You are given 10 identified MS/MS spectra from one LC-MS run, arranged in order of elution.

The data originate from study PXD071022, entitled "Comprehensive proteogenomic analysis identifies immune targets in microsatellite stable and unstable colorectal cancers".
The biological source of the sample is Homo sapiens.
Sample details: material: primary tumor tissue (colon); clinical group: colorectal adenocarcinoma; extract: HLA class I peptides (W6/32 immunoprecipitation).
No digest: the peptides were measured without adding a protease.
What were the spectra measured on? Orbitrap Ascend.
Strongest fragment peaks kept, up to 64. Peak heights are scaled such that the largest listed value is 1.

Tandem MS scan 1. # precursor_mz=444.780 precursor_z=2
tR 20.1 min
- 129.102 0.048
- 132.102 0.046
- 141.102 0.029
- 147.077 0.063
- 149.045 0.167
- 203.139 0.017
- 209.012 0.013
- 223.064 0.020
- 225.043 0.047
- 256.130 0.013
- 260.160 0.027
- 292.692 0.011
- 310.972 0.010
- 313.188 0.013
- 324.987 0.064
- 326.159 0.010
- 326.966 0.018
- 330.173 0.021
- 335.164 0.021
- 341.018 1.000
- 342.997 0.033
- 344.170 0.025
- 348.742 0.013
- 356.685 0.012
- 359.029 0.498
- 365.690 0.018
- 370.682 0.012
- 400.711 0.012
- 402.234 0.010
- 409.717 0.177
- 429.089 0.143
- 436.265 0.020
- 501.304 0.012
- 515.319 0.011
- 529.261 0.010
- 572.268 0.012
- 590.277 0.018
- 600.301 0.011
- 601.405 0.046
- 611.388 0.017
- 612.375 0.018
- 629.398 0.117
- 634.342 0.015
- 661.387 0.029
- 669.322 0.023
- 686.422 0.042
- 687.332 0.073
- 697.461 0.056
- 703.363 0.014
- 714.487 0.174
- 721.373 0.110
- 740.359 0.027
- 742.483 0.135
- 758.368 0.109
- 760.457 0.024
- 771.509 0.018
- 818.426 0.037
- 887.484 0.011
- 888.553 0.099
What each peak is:
147.077  y2
260.160  y3
661.387  y7
760.457  y8
629.398  b6
742.483  b7
611.388  b6-H2O
612.375  b6-NH3
601.405  a6
714.487  a7
436.265  prec-NH3²⁺
888.553  prec
Possible identities:
1. KVKSSVIGA (90%)
Modifications: none; Order not fixed by the main ion series: K3-V6, G8-A9
Probably mixed in: APSKSESAL, 2+, precursor 445.24. Ions: y1 132.102, y2 203.139, b3 256.130, b6 600.301, y6 634.342, b7 687.332, y7 721.373, b8 758.368, y8 818.426

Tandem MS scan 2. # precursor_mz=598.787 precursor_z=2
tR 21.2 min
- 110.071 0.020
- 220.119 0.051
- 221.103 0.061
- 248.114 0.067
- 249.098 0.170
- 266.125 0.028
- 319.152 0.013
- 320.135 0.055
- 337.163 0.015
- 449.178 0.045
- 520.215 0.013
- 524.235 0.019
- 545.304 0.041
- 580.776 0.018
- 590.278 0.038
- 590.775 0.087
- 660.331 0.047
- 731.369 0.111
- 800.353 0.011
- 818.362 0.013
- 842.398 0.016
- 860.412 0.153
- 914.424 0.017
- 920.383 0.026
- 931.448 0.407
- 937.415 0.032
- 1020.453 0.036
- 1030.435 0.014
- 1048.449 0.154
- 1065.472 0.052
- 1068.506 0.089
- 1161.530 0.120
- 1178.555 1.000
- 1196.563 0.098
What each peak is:
545.304  y4
660.331  y5
731.369  y6
860.412  y7
931.448  y8
1068.506  y9
266.125  b2
337.163  b3
937.415  b8
1065.472  b9
842.398  y7-H2O
914.424  y8-NH3
248.114  b2-H2O
249.098  b2-NH3
319.152  b3-H2O
320.135  b3-NH3
449.178  b4-NH3
520.215  b5-NH3
920.383  b8-NH3
1048.449  b9-NH3
524.235  b9-H2O²⁺
590.278  prec-NH3²⁺
1196.563  prec
110.071  imm H
Possible identities:
1. QHAEADREQL (99%)
Modifications: none; Order not fixed by the main ion series: R7-E8

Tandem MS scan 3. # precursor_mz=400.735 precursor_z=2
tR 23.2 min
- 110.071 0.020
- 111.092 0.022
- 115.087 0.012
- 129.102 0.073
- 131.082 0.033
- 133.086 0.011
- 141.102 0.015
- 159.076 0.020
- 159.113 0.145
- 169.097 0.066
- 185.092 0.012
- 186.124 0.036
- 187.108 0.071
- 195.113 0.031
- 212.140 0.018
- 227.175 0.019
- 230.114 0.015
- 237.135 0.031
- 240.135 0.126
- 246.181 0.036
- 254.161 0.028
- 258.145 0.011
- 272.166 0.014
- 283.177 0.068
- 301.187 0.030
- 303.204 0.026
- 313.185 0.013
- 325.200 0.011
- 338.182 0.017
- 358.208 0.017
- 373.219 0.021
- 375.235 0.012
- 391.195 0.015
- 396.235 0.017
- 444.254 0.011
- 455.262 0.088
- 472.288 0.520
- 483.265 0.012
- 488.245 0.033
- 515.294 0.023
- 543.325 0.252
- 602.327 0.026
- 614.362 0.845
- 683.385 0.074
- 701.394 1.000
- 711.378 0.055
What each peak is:
375.235  y3
472.288  y4
543.325  y5
272.166  y5²⁺
614.362  y6
701.394  y7
187.108  b2
258.145  b3
683.385  b7
358.208  y3-NH3
455.262  y4-NH3
169.097  b2-H2O
240.135  b3-H2O
159.113  a2
131.082  int. SA-CO
159.076  int. SA
230.114  int. SAA
254.161  int. PR
325.200  int. APR
396.235  int. AAPR
Possible identities:
1. VSAAPRTV (99%)
Modifications: none; Order not fixed by the main ion series: R6-T7

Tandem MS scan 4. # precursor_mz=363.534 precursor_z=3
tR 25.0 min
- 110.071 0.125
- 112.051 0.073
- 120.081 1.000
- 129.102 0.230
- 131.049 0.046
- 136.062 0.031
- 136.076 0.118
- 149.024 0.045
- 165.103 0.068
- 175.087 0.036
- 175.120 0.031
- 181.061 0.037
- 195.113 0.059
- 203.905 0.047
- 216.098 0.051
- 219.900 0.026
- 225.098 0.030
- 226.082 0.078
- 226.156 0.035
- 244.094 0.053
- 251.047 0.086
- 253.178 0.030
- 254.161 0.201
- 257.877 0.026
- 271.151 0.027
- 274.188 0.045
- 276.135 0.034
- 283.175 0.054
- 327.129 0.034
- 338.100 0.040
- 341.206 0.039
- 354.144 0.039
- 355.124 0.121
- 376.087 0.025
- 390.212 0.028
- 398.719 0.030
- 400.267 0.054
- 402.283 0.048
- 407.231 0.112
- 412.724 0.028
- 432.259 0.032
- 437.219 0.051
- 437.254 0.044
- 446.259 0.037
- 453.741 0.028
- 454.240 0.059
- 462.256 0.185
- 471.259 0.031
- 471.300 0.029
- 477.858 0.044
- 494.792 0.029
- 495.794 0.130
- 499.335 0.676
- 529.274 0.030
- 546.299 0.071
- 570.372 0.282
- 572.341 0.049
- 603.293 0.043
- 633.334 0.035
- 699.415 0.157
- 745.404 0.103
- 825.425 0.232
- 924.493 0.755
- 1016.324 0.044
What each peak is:
274.188  y2
402.283  y3
499.335  y4
570.372  y5
699.415  y6
407.231  y7²⁺
471.259  y8²⁺
276.135  b2
341.206  y6-H2O²⁺
398.719  y7-NH3²⁺
924.493  y8-NH3
462.256  y8-H2O²⁺
216.098  int. NE-CO
226.082  int. NE-H2O
226.156  int. PK
244.094  int. NE
120.081  imm F
Possible identities:
1. FQNEAPKRV (99%)
Modifications: none; Order not fixed by the main ion series: R8-V9

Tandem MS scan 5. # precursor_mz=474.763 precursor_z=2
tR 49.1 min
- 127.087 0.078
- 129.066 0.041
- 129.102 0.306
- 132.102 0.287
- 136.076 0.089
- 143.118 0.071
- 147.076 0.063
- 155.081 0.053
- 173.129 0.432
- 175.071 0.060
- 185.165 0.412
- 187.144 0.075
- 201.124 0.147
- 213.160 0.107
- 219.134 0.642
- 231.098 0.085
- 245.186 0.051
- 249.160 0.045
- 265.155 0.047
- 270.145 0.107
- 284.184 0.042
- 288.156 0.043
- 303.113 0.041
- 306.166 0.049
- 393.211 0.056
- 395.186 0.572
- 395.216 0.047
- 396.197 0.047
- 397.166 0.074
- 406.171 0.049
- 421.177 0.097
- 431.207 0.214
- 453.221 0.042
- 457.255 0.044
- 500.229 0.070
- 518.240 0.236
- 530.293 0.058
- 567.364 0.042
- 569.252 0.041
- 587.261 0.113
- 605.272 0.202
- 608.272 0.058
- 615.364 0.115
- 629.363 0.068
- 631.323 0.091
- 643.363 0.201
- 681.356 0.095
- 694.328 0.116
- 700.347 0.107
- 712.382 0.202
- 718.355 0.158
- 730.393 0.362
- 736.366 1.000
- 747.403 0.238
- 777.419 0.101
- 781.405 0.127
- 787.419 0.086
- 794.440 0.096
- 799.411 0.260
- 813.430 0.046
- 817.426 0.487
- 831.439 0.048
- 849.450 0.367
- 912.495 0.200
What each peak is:
132.102  y1
219.134  y2
306.166  y3
608.272  y7
736.366  y8
849.450  y9
213.160  b2
643.363  b7
730.393  b8
817.426  b9
201.124  y2-H2O
288.156  y3-H2O
718.355  y8-H2O
831.439  y9-H2O
712.382  b8-H2O
799.411  b9-H2O
185.165  a2
615.364  a7
147.076  int. SS-CO
175.071  int. SS
303.113  int. GGGM
Possible identities:
1. VLKGGGMSSL (99%)
Modifications: none; Order not fixed by the main ion series: G4-M7

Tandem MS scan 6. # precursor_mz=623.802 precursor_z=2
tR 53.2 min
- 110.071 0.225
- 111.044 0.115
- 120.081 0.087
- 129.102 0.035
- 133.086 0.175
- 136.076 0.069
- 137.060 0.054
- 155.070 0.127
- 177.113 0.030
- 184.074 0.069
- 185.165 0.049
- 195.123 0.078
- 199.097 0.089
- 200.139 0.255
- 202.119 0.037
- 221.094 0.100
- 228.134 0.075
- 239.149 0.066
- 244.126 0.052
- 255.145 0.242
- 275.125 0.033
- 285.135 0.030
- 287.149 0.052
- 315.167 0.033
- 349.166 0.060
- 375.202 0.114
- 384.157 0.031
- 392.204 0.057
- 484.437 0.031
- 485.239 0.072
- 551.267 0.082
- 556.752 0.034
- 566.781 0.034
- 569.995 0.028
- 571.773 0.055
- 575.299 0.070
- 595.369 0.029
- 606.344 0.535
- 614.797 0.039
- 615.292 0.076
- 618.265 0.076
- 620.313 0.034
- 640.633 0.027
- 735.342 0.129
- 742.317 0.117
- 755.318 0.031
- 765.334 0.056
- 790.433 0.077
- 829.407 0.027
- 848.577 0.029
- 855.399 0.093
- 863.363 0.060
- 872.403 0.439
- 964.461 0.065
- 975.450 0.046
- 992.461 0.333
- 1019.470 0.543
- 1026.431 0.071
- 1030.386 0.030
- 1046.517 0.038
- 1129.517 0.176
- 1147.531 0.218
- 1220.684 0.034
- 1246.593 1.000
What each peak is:
255.145  y2
392.204  y3
620.313  y5
735.342  y6
872.403  y7
1019.470  y8
566.781  y9²⁺
228.134  b2
375.202  b3
742.317  b6
855.399  b7
992.461  b8
1129.517  b9
556.752  b9-NH3²⁺
200.139  a2
964.461  a8
614.797  prec-H2O²⁺
615.292  prec-NH3²⁺
1246.593  prec
275.125  int. HH
285.135  int. FH
110.071  imm H
120.081  imm F
Possible identities:
1. NLFHDDIHHV (99%)
Modifications: none; Order not fixed by the main ion series: none

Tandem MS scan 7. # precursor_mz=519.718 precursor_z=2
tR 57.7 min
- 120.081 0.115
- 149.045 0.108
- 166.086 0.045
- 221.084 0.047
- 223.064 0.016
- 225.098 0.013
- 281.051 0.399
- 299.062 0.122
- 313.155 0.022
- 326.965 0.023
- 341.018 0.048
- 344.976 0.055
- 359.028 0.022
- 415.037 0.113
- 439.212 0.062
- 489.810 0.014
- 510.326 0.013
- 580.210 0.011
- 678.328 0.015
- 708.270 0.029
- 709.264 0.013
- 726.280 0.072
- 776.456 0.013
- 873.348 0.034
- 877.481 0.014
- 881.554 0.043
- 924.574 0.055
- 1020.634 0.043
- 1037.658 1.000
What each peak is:
166.086  y1
313.155  y2
225.098  b2
726.280  b7
873.348  b8
580.210  b6-H2O
708.270  b7-H2O
120.081  imm F
Possible identities:
1. SHDNGSQFF (90%)
Modifications: none; Order not fixed by the main ion series: S1-H2, D3-Q7

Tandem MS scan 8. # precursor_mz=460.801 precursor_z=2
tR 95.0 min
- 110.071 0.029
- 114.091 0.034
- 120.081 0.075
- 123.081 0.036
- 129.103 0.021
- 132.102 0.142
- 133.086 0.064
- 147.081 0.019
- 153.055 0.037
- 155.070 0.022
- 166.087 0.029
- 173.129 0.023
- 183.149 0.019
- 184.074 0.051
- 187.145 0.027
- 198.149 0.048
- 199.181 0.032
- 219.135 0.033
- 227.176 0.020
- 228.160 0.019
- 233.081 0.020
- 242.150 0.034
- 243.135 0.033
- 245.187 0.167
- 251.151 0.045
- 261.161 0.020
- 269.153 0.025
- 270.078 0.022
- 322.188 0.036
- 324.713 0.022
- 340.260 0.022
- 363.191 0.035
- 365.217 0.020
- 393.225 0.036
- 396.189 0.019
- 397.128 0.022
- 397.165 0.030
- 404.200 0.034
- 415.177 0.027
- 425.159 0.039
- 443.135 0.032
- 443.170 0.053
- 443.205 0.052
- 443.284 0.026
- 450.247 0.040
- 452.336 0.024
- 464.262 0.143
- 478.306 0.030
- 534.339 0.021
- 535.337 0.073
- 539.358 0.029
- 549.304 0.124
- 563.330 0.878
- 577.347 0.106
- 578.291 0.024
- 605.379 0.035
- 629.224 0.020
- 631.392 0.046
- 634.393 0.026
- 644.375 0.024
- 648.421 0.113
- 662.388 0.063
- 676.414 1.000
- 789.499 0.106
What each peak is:
132.102  y1
245.187  y2
251.151  b2
322.188  b3
393.225  b4
464.262  b5
563.330  b6
676.414  b7
789.499  b8
114.091  y1-H2O
227.176  y2-H2O
340.260  y3-H2O
535.337  a6
648.421  a7
242.150  int. AAV
110.071  imm H
Possible identities:
1. LHAAAVLLL (99%)
Modifications: none; Order not fixed by the main ion series: L1-H2

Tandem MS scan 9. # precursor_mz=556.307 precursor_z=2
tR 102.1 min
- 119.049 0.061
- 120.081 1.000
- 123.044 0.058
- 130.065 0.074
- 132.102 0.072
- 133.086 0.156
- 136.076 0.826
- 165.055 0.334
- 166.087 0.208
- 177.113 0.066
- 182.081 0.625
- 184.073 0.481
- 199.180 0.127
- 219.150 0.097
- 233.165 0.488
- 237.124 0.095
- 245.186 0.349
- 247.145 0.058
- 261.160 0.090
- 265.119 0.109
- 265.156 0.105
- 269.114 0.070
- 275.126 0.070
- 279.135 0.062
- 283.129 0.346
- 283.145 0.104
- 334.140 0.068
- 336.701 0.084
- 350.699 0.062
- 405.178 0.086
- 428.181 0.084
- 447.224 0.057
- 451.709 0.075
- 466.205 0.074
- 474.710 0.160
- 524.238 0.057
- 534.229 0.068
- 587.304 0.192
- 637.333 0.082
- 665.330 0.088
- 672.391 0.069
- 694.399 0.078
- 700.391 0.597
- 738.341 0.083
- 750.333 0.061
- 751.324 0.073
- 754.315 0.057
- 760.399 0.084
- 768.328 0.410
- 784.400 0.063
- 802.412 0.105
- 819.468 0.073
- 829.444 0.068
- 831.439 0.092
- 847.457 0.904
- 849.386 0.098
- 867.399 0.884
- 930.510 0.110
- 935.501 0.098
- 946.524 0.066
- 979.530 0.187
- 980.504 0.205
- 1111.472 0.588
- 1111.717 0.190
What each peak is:
166.087  y1
265.156  y2
275.126  b2
587.304  b5
700.391  b6
350.699  b6²⁺
847.457  b7
946.524  b8
247.145  y2-H2O
829.444  b7-H2O
672.391  a6
819.468  a7
120.081  imm F
Possible identities:
1. HHAQLIFVF (99%)
Modifications: none; Order not fixed by the main ion series: A3-L5

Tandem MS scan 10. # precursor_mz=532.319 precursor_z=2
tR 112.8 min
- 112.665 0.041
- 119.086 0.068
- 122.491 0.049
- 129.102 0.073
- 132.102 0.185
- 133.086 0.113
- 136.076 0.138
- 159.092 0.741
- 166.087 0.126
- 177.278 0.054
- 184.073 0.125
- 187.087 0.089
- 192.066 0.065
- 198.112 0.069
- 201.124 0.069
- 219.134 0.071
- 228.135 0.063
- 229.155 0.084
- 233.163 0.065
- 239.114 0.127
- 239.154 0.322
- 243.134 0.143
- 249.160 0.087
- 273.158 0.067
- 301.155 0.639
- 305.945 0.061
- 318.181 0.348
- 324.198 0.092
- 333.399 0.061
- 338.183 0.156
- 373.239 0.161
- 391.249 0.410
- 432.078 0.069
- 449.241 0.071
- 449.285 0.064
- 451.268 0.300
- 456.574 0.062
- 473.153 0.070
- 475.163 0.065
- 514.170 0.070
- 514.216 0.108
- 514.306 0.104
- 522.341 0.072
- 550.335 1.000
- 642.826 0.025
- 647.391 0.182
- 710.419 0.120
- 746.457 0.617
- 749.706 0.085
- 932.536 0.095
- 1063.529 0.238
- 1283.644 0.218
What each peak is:
132.102  y1
318.181  y2
514.306  y4
239.114  b2
338.183  b3
451.268  b4
550.335  b5
647.391  b6
324.198  b6²⁺
746.457  b7
932.536  b8
522.341  a5
449.285  int. HVLV
159.092  imm W
Possible identities:
1. THVLVPVWI (99%)
Modifications: none; Order not fixed by the main ion series: T1-H2